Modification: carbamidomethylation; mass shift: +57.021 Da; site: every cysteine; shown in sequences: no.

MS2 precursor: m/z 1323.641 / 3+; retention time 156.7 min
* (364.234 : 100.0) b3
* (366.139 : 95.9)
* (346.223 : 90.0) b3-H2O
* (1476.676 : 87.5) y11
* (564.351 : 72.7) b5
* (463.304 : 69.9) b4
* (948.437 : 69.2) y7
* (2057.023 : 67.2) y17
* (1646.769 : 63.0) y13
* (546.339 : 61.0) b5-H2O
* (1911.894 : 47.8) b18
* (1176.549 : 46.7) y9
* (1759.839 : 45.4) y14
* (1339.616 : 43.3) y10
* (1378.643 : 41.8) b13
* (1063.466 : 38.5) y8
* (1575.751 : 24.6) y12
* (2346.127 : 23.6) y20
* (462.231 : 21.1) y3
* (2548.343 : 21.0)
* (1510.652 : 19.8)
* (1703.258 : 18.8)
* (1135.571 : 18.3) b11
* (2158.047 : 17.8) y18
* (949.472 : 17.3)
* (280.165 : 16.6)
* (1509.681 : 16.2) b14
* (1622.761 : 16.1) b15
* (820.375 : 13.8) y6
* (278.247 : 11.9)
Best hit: HLIVTPAGCGEQN[+0.9840]MIGMTPTVIAVHYLDQTEQWEK at M+1 - medium / HLIVTPAGCGEQ[+0.9840]NMIGMTPTVIAVHYLDQTEQWEK at M+1 - very low

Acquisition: The digest was prepared with trypsin. The measurements were made on Q Exactive Plus.